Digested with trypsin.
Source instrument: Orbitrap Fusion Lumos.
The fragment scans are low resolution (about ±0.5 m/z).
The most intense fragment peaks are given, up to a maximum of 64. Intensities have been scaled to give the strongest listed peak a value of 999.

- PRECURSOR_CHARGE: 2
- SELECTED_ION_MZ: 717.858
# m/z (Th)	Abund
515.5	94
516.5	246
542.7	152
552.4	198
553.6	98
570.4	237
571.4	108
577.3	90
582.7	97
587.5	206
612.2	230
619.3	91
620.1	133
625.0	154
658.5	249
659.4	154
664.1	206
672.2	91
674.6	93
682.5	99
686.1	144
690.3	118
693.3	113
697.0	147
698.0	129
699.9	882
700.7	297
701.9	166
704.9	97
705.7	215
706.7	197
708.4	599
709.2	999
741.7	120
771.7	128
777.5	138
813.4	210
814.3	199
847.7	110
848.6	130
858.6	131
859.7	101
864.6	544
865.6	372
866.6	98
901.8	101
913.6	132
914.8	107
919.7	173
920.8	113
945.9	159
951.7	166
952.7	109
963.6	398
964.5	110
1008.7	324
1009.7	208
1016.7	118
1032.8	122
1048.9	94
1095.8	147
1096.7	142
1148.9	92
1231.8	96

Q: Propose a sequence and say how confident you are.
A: GETDSSSLAAGALAGK (confidence 99%)

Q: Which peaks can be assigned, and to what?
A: y6+ at 516.5, b6+ at 577.3, y7+ at 587.5, y8+ at 658.5, p-H2O++ at 709.2, y9+ at 771.7, b8+ at 777.5, b9+ at 848.6, y10+ at 858.6, b10+ at 919.7, b10+ iso1 at 920.8, y11+ at 945.9, y12+ at 1032.8, b14+ at 1231.8

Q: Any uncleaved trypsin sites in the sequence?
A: No site was missed.

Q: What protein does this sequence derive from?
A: Uncharacterized protein (SELMODRAFT_442807, D8RWB4), residues 215 to 230.

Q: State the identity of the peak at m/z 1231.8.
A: The peak at m/z 1231.8 is the ion b14+, which here means the first 14 residues (GETDSSSLAAGALA), charge 1+.